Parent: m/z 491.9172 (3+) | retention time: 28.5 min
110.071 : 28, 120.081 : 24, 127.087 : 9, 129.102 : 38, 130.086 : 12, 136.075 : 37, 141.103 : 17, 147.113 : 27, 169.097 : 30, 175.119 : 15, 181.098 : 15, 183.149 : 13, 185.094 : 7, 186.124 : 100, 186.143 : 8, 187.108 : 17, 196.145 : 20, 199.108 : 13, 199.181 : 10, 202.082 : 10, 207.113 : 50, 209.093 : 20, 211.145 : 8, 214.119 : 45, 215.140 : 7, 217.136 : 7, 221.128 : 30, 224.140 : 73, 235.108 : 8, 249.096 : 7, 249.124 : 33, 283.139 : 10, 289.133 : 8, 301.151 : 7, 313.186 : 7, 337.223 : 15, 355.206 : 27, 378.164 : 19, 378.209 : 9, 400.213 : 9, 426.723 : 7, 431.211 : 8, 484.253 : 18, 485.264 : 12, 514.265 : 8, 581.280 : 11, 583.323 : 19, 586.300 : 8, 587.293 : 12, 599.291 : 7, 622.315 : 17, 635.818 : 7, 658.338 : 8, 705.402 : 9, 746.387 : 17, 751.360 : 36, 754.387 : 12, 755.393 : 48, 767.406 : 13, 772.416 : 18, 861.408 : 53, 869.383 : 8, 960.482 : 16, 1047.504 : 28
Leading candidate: NVVNSVDYVEHAK (99%)
Monoisotopic mass: 1472.7260 Da
Error: +2.6 ppm
Bond coverage: 10 of 12
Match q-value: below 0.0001
Taxon: Mus musculus
Order taken from the database: N1-V2, H11-A12
Peak annotations: immonium H 110.071, y1-H2O 129.102, y1-NH3 130.086, immonium Y 136.075, y1 147.113, a2 186.124, b2 214.119, internal VNS-H2O 283.139, internal VNS 301.151, b3 313.186, y3 355.206, internal VDY 378.164, y7++ 431.211, y4 484.253, b5 514.265, y10++ 581.280, y5 583.323, y6 746.387, y7 861.408, y8 960.482, y9 1047.504

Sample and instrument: Sample source (organism): Mus musculus. Enzymatic digestion was performed using trypsin. Spectra from Orbitrap Exploris 480, fragmentation method HCD.